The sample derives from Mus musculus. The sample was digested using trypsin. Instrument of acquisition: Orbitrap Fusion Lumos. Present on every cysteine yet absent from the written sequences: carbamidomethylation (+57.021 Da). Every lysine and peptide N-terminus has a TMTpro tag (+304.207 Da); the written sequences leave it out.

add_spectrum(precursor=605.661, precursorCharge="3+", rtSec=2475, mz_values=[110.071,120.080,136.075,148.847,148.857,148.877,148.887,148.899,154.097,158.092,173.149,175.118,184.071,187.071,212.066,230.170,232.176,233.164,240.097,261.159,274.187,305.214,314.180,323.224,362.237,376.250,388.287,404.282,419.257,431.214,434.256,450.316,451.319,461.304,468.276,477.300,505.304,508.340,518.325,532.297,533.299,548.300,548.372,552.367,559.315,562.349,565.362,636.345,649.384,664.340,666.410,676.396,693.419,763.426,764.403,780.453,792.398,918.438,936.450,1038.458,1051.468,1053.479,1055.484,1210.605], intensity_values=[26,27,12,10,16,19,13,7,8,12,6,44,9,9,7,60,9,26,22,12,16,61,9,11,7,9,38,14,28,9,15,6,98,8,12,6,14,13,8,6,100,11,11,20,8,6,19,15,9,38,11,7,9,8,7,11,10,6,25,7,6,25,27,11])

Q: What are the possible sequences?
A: NNMQSGVNNTK
Match probability: 0.99

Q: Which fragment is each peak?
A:
m/z 305.214: tag ion
m/z 419.257: b1
m/z 451.319: y1
m/z 505.304: a2
m/z 533.299: b2
m/z 552.367: y2
m/z 636.345: a3
m/z 649.384: y3-NH3
m/z 664.340: b3
m/z 666.410: y3
m/z 763.426: y4-NH3
m/z 764.403: a4
m/z 780.453: y4
m/z 792.398: b4
m/z 918.438: b6-H2O
m/z 936.450: b6

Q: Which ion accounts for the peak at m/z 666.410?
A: m/z 666.410 represents y3, namely the last 3 residues (NTK), charge 1+.